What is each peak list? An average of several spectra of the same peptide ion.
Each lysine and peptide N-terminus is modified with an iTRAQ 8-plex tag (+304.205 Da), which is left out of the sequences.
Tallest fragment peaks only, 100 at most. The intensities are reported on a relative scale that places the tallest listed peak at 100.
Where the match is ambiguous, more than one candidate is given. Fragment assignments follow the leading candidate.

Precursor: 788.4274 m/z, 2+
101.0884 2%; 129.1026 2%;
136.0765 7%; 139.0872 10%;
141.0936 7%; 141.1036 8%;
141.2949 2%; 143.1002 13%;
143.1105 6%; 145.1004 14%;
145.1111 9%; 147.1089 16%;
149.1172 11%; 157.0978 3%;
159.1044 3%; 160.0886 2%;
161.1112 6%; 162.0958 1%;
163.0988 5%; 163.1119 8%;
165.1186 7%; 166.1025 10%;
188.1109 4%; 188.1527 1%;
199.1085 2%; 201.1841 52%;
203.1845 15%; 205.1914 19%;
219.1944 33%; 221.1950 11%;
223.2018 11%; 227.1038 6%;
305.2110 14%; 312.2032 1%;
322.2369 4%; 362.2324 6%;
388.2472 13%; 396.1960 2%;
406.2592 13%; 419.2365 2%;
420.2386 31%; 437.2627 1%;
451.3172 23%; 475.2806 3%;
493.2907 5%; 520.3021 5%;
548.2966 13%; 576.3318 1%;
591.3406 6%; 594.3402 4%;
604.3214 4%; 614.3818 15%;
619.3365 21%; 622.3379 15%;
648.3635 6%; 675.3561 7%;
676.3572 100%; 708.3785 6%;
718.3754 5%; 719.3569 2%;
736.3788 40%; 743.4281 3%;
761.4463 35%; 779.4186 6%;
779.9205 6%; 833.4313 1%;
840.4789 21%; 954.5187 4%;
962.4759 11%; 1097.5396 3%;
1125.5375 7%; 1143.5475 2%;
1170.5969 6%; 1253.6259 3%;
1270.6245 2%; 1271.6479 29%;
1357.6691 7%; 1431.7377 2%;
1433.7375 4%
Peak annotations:
m/z 451.3172: y(1)
m/z 614.3818: y(2)
m/z 743.4281: y(3)
m/z 840.4789: y(4)
m/z 954.5187: y(5)
m/z 1170.5969: y(7)
m/z 406.2592: b(1)
m/z 493.2907: b(2)
m/z 622.3379: b(3)
m/z 736.3788: b(4)
m/z 833.4313: b(5)
m/z 962.4759: b(6)
m/z 1125.5375: b(7)
m/z 475.2806: b(2)-H2O
m/z 604.3214: b(3)-H2O
m/z 718.3754: b(4)-H2O
m/z 719.3569: b(4)-NH3
m/z 594.3402: a(3)
m/z 708.3785: a(4)
m/z 1097.5396: a(7)
m/z 779.4186: p-H2O++
m/z 779.9205: p-NH3++
m/z 136.0765: imm Y
m/z 305.2110: whole tag
Likeliest peptide: TSENPEYK
Match confidence: very strong
PTMs: only the fixed ones
Calculated mass: 1574.8402 Da
Intensity explained: 27%

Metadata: Sample source (organism): Escherichia coli. Fragmented using HCD.